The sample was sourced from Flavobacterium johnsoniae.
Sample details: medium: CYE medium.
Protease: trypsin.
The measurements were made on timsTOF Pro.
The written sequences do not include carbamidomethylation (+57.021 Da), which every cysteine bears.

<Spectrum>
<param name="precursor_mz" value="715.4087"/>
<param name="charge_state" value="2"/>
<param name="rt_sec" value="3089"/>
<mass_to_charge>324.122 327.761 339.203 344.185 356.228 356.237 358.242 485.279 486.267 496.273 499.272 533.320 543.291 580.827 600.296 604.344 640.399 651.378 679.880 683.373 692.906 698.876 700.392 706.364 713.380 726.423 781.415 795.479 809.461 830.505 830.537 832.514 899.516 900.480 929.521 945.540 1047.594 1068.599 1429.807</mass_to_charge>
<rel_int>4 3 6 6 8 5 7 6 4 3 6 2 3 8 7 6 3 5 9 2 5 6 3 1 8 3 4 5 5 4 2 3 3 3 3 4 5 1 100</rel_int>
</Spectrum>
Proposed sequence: GAAALTDLINKNTK
Reliability: 0.90
Chemical formula: C61H108N18O21 | Precursor mass error: +6.4 ppm | Species: Flavobacterium johnsoniae | Neutral mass: 1428.803 Da
Fragment matches:
- y5, 604.344
- y7, 830.505
- y8, 945.540
- y12++, 651.378
- b6, 485.279
- b7, 600.296
- b8, 713.380
- b11, 1068.599
- y6-NH3, 700.392
- prec, 1429.807